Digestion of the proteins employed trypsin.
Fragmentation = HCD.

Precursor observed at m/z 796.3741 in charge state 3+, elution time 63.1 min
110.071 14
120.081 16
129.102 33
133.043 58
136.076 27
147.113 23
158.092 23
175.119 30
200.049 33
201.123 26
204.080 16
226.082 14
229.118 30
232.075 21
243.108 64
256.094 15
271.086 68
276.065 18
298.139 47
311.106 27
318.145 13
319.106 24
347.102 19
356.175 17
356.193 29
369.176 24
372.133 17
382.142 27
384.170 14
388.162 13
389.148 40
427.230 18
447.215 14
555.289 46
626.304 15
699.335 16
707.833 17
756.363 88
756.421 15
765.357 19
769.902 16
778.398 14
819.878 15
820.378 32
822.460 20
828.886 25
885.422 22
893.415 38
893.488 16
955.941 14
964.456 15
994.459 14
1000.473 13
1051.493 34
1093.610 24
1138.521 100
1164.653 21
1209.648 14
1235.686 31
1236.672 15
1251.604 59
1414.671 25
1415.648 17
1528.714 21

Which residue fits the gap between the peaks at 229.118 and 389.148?
Here the gap is 160.030, a match for cysteine (C) with carbamidomethylation with its residue mass of 160.031.

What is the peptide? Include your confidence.
1. LDC[+57.0215]ASAIQNYLSGTHGGSPGPER 99%

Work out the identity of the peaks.
175.119 → y1
555.289 → y5
699.335 → y7
756.363 → y8
893.415 → y9
447.215 → y9++
994.459 → y10
1051.493 → y11
1138.521 → y12
1251.604 → y13
626.304 → y13++
1414.671 → y14
707.833 → y14++
1528.714 → y15
828.886 → y16++
885.422 → y17++
964.456 → y19++
229.118 → b2
389.148 → b3
158.092 → y1-NH3
819.878 → y16-H2O++
820.378 → y16-NH3++
955.941 → y19-NH3++
201.123 → a2
204.080 → int. C[+57.0215]A-CO
232.075 → int. C[+57.0215]A
243.108 → int. QN
276.065 → int. DC[+57.0215]
319.106 → int. C[+57.0215]AS
347.102 → int. DC[+57.0215]A
356.193 → int. IQN
427.230 → int. AIQN
110.071 → Imm-H
133.043 → Imm-C(cam)
136.076 → Imm-Y